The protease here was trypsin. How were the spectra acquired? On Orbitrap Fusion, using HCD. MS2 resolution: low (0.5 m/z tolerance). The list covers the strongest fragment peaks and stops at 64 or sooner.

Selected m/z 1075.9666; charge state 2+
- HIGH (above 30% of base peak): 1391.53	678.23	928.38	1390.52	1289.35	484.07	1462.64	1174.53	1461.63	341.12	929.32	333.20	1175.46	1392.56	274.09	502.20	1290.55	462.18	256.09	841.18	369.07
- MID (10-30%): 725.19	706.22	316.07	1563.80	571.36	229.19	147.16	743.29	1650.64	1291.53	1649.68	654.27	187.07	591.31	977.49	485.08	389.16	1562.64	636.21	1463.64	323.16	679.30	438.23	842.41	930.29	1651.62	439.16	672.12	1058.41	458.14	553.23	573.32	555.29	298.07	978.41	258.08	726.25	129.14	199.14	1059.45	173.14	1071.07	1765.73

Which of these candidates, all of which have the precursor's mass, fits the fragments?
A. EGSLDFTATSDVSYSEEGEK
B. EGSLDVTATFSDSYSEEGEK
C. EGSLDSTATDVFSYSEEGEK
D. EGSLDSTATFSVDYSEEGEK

Selected: C, EGSLDSTATDVFSYSEEGEK. Matched b and y ions stand at 12 for A, 12 for B, 17 for C and 15 for D.

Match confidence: 0.99
Peak labels: 129.14 (y1-H2O) | 147.16 (y1) | 187.07 (b2) | 256.09 (b3-H2O) | 258.08 (y2-H2O) | 274.09 (b3) | 316.07 (y3-NH3) | 333.20 (y3) | 369.07 (b4-H2O) | 462.18 (y4) | 502.20 (b5) | 571.36 (b6-H2O) | 573.32 (y5-H2O) | 591.31 (y5) | 672.12 (b7-H2O) | 678.23 (y6) | 679.30 (y6 13C) | 743.29 (b8-H2O) | 841.18 (y7) | 928.38 (y8) | 929.32 (y8 13C) | 977.49 (b10) | 978.41 (b10 13C) | 1058.41 (b11-H2O or y9-NH3) | 1174.53 (y10) | 1175.46 (y10 13C) | 1289.35 (y11) | 1390.52 (y12) | 1461.63 (y13) | 1462.64 (y13 13C) | 1562.64 (y14) | 1649.68 (y15) | 1650.64 (y15 13C)